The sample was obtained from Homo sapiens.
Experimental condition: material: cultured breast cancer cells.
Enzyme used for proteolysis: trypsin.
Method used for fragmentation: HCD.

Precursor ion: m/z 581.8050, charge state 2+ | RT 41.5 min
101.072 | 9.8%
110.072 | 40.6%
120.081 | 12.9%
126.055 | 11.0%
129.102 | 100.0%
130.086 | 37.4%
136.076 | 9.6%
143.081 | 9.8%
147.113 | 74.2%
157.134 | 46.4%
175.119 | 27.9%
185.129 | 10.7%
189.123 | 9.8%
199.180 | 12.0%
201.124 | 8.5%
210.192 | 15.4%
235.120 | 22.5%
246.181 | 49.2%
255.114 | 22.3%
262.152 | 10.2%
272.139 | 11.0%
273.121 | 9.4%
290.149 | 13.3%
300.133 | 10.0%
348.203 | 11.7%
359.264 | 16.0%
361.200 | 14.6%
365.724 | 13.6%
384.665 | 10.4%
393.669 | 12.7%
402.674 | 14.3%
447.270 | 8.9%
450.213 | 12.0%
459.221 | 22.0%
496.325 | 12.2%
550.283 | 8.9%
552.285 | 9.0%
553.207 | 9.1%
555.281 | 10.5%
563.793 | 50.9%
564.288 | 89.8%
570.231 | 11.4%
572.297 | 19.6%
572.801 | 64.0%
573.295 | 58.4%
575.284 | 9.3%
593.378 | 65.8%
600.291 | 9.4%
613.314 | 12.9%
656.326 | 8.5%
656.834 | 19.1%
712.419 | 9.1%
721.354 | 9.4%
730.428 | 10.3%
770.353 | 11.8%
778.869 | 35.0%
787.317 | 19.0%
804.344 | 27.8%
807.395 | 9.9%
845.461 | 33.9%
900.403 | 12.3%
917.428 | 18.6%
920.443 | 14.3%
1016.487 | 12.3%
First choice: [Acetyl]-QFDHPHIVK (99%)
Modifications: acetylation on the N-terminus
Formula: C54H79N15O14
Calculated monoisotopic mass: 1161.5931 Da
Precursor mass error: +2.0 ppm
Organism: Homo sapiens
Measured neutral mass: 1161.595 Da
Order taken from the database: Q1-F2
Assigned peaks:
| m/z | ion |
|---|---|
| 147.11 | y(1) |
| 246.18 | y(2) |
| 359.26 | y(3) |
| 496.33 | y(4) |
| 593.38 | y(5) |
| 730.43 | y(6) |
| 365.72 | y(6)(2+) |
| 845.46 | y(7) |
| 570.23 | b(4) |
| 804.34 | b(6) |
| 402.67 | b(6)(2+) |
| 917.43 | b(7) |
| 459.22 | b(7)(2+) |
| 1016.49 | b(8) |
| 129.10 | y(1)-H2O |
| 130.09 | y(1)-NH3 |
| 300.13 | b(2)-H2O |
| 553.21 | b(4)-NH3 |
| 787.32 | b(6)-NH3 |
| 393.67 | b(6)-H2O(2+) |
| 900.40 | b(7)-NH3 |
| 450.21 | b(7)-H2O(2+) |
| 143.08 | a(1) |
| 290.15 | a(2) |
| 572.80 | parent-H2O(2+) |
| 573.30 | parent-NH3(2+) |
| 235.12 | int HP |
| 348.20 | int PHI |
| 447.27 | int PHIV |
| 101.07 | immonium Q |
| 110.07 | immonium H |
| 120.08 | immonium F |